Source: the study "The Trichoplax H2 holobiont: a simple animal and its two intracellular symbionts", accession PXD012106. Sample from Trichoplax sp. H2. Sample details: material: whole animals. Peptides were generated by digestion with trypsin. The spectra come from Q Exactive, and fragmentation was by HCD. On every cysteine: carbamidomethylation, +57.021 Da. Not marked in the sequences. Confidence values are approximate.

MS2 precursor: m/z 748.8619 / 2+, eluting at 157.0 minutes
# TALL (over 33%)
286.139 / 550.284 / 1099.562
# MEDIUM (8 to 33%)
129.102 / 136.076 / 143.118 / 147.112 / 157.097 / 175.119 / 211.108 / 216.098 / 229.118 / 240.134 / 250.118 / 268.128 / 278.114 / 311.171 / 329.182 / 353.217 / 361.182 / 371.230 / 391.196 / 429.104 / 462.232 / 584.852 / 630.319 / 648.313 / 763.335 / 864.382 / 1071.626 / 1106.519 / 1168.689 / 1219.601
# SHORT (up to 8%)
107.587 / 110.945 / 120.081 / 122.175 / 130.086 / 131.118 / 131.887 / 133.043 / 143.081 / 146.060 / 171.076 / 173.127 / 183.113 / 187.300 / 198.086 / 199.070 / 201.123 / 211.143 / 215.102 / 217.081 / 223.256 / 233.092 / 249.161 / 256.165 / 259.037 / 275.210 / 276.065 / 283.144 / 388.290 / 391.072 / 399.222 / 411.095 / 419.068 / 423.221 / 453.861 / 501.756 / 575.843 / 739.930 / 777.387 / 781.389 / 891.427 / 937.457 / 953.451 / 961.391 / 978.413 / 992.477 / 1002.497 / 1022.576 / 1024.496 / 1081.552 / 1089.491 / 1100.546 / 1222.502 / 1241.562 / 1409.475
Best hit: NYINTNFPAASER [99%]
Modified residues: none
Formula: C65H97N19O22
Matched intensity: 27%
Protein: Carboxylic ester hydrolase (TRIADDRAFT_1914, B3SCD3)
Protein positions: 358-370
Measured neutral mass: 1495.709 Da
Identified fragments:
a2: 250.118
b2: 278.114
b10: 1106.519
b3: 391.196
y6: 630.319
int INT-H2O: 311.171
imm(Y): 136.076
int INT: 329.182
y1: 175.119
y4: 462.232
int PAA: 240.134
y11: 1219.601
imm(F): 120.081
y9: 992.477
y8: 891.427
y7: 777.387
b10-NH3: 1089.491